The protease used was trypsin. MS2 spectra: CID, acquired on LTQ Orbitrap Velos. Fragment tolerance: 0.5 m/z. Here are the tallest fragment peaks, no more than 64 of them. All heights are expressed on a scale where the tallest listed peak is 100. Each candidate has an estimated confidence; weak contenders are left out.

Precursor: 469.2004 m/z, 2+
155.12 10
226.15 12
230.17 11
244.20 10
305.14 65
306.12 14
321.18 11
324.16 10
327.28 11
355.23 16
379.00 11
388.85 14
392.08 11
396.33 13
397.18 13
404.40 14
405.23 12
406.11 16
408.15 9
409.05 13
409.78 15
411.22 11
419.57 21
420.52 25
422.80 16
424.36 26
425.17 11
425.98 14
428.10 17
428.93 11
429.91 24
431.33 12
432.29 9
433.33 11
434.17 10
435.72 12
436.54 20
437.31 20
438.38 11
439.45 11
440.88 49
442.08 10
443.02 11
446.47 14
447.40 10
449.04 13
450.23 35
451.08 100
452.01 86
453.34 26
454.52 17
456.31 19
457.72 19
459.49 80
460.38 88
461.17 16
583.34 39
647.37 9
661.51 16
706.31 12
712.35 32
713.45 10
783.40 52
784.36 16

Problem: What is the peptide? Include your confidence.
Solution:
1. GPAEDM[+15.9949]SSK - confident, 99%

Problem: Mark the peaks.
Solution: 155.12 = b2; 226.15 = b3; 321.18 = y3; 355.23 = b4; 440.88 = y8^2+; 460.38 = prec-H2O^2+; 583.34 = y5; 712.35 = y6; 713.45 = y6 isotope; 783.40 = y7; 784.36 = y7 isotope

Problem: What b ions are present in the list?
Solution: b2, b3 and b4.

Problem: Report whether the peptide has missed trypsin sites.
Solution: Count: 0.